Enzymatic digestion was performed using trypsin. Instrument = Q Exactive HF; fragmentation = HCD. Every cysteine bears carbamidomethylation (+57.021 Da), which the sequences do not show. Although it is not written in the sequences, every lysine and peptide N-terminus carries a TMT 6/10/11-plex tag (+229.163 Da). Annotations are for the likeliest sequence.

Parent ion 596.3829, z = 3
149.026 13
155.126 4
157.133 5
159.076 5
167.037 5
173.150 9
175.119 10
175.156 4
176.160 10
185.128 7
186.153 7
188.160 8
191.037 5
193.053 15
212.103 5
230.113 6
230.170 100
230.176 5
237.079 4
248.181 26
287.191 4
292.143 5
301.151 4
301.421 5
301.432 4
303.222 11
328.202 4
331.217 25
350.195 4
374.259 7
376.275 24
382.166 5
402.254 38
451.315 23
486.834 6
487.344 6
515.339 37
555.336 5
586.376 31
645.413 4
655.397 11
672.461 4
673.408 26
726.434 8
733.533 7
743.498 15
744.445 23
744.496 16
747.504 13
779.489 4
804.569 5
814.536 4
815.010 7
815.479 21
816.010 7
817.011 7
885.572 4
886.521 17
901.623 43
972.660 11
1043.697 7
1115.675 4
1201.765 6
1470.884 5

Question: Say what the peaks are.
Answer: 157.133 is internal AL-CO, 159.076 is internal AS, 185.128 is internal AL, 212.103 is internal ASA-H2O, 230.113 is internal ASA, 230.170 is cleaved tag, 301.151 is internal ASAA, 303.222 is a1, 331.217 is b1, 374.259 is a2, 376.275 is y1, 402.254 is b2, 451.315 is y4++, 486.834 is y5++, 487.344 is a3, 515.339 is b3, 586.376 is b4, 645.413 is a5, 655.397 is b5-H2O, 673.408 is b5, 726.434 is b6-H2O, 733.533 is y2, 744.445 is b6, 804.569 is y3, 815.479 is b7, 886.521 is b8, 901.623 is y4, 972.660 is y5, 1043.697 is y6, 1201.765 is y8

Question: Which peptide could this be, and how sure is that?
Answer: TALASAAAPAKK
Chance of being right: 99%

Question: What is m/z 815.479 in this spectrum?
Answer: You are looking at b7 at m/z 815.479, which corresponds to the first 7 residues (TALASAA), charge 1+.

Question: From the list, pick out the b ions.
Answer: b1, b2, b3, b4, b5, b6, b7 and b8.

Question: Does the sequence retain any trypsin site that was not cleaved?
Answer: Count: 1. Location: after K11.